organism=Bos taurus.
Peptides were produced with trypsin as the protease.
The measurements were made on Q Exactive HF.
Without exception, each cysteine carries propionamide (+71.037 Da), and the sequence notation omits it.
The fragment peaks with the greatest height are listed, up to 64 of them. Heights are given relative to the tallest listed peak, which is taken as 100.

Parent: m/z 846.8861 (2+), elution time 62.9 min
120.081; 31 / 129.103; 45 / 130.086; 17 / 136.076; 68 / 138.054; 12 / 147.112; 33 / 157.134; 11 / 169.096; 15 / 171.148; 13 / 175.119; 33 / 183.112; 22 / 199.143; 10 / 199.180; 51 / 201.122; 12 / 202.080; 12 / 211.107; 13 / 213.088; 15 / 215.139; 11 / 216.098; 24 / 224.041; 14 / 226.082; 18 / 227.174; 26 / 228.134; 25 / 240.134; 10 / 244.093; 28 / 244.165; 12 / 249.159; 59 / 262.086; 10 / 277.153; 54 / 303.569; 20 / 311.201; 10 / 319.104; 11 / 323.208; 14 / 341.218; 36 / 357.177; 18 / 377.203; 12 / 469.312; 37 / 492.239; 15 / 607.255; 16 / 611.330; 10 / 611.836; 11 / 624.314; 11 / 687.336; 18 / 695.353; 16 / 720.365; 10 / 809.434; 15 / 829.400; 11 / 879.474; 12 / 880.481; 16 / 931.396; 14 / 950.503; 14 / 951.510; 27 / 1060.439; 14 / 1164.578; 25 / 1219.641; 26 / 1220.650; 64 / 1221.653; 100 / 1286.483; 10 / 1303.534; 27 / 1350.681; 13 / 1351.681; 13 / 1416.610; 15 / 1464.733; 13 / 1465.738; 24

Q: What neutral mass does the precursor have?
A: Taking the proton mass 1.00728 off the m/z and then multiplying by 2 gives 1691.758 Da.

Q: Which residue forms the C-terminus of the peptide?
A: Lysine (K).

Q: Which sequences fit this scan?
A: YLLNEEEDYFTEK
P(correct): 0.99

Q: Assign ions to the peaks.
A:
136.076  immonium Y
249.159  a2
277.153  b2
129.103  y1-H2O
341.218  int. LLN
147.112  y1
120.081  immonium F
1303.534  y10
687.336  y5
357.177  int. LNE
130.086  y1-NH3
1416.610  y11
931.396  y7
1060.439  y8
377.203  y3
1286.483  y10-NH3